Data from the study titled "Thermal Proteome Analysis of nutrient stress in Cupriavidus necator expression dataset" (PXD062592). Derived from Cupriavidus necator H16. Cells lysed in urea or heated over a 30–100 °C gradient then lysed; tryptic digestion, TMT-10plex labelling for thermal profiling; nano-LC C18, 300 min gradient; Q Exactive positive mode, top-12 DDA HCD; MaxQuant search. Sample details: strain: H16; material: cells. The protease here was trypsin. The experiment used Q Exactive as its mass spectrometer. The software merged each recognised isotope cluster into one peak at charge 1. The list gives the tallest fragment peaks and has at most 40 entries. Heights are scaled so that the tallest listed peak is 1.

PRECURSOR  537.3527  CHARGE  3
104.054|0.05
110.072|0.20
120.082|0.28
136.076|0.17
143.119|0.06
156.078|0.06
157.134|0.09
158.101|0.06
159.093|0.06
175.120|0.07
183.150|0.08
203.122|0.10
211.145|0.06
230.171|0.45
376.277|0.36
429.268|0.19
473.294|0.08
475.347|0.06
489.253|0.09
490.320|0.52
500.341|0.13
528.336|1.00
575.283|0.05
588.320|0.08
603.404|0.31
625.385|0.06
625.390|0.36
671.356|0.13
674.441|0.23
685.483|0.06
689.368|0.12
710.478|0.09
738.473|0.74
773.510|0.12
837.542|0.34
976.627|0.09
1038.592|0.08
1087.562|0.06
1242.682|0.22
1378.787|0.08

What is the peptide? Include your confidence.
[+229.1629]-AAGVPIVVAINK[+229.1629]
ID confidence: high
Other contenders: n/a

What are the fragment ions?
[(376.277, "y1"), (490.320, "y2"), (603.404, "y3"), (674.441, "y4"), (773.510, "y5"), (429.268, "b3"), (528.336, "b4"), (625.385, "b5"), (738.473, "b6"), (837.542, "b7"), (473.294, "y2-NH3"), (500.341, "a4"), (710.478, "a6"), (183.150, "internal PI-CO"), (211.145, "internal PI"), (230.171, "cleaved tag")]

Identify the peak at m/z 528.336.
Peak at m/z 528.336, assigned b4: the first 4 residues (AAGV), charge 1+.